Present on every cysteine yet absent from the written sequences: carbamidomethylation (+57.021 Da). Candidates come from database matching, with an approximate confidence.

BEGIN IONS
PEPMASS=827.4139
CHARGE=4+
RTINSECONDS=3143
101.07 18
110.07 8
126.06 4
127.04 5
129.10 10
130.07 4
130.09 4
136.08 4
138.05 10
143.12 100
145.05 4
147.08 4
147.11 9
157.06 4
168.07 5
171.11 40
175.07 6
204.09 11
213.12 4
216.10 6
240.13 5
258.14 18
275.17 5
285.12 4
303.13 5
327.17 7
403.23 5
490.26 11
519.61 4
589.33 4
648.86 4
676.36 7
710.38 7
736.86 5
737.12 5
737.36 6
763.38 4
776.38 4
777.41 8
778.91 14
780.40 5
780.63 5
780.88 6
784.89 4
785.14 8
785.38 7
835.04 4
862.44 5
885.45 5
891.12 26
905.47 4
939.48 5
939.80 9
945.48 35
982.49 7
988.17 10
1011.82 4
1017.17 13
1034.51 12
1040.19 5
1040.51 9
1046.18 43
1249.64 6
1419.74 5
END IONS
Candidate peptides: {"GISSQYSNTEERLWVHGLSKEQTSVSGAQK": 0.99}
Molecular formula: C141H224N42O50; Calculated monoisotopic mass: 3305.6276 Da; Mass error: -0.3 ppm; Bonds covered: 17 of 29; From protein: Semenogelin-1 (SEMG1, P04279); Species: Homo sapiens; Precursor neutral mass: 3305.626 Da; Order not shown by the fragments: G1-I2, S7-V15, G17-L18, S19-K20, G27-A28
Peak labels: 147.11 (y1+), 275.17 (y2+), 403.23 (y4+), 490.26 (y5+), 589.33 (y6+), 676.36 (y7+), 777.41 (y8+), 905.47 (y9+), 1034.51 (y10+), 1249.64 (y12+), 1419.74 (y14+), 710.38 (y14++), 778.91 (y15++), 519.61 (y15+++), 891.12 (y24+++), 945.48 (y25+++), 988.17 (y26+++), 1017.17 (y27+++), 1046.18 (y28+++), 784.89 (y28++++), 171.11 (b2+), 258.14 (b3+), 939.80 (b25+++), 129.10 (y1-H2O+), 130.09 (y1-NH3+), 240.13 (b3-H2O+), 327.17 (b4-H2O+), 143.12 (a2+), 147.08 (SS-CO internal), 157.06 (SS-H2O internal), 175.07 (SS internal), 216.10 (SQ internal), 285.12 (SSQ-H2O internal), 303.13 (SSQ internal), 101.07 (immonium Q), 110.07 (immonium H), 136.08 (immonium Y), 785.14 (y28++++ iso1), 785.38 (y28++++ iso2)

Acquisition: Taxon: Homo sapiens. Sample details: material: ejaculated spermatozoa. Digestion of the proteins employed trypsin. Fragmentation was carried out by HCD.